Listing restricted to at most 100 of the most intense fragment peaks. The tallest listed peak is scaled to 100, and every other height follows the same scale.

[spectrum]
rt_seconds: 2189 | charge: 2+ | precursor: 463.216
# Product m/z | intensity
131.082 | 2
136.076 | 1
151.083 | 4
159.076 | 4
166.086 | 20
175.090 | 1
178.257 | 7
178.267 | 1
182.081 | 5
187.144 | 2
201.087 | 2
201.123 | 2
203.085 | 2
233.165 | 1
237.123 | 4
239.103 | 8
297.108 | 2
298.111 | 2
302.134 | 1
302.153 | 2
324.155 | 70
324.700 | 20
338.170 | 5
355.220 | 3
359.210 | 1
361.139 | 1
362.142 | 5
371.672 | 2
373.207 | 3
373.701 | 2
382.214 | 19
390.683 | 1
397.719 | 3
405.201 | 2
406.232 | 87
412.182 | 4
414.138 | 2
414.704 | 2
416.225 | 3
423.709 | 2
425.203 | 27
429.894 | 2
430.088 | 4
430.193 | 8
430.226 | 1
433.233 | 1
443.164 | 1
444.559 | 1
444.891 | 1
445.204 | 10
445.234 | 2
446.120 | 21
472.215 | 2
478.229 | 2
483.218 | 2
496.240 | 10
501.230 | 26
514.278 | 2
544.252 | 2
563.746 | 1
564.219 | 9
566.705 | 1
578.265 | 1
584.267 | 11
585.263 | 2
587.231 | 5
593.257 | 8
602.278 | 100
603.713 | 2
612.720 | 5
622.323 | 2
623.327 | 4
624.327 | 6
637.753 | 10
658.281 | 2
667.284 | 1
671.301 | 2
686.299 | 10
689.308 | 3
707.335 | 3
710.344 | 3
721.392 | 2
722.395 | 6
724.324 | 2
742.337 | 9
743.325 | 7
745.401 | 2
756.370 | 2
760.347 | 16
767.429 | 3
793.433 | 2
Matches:
* AETQATSAF [very high]
PTMs: none | Calculated monoisotopic mass: 924.4189 Da | Matched intensity: 49% | Bond coverage: 7 of 8 | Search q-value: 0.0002 | From protein: Retinoblastoma-associated protein (RB1, P06400) | Measured neutral mass: 924.417 Da | Residues whose order the peaks leave open: A1-E2
Ions assigned: 131.082 SA-CO internal; 159.076 SA internal; 166.086 y1; 201.087 b2; 237.123 y2; 302.134 b3; 324.155 y3; 412.182 b4-H2O; 425.203 y4; 430.193 b4; 478.229 y5-H2O; 483.218 b5-H2O; 496.240 y5; 501.230 b5; 584.267 b6-H2O; 602.278 b6; 671.301 b7-H2O; 689.308 b7; 707.335 y7-H2O; 742.337 b8-H2O; 743.325 b8-NH3; 760.347 b8

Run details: The sample originates from Homo sapiens. The sample: material: brain tumor tissue; clinical group: medulloblastoma; extract: HLA class I immunoprecipitation (W6/32). Prep note: protease digestion skipped. Tandem mass spectra were obtained on Orbitrap Fusion Lumos by means of CID fragmentation.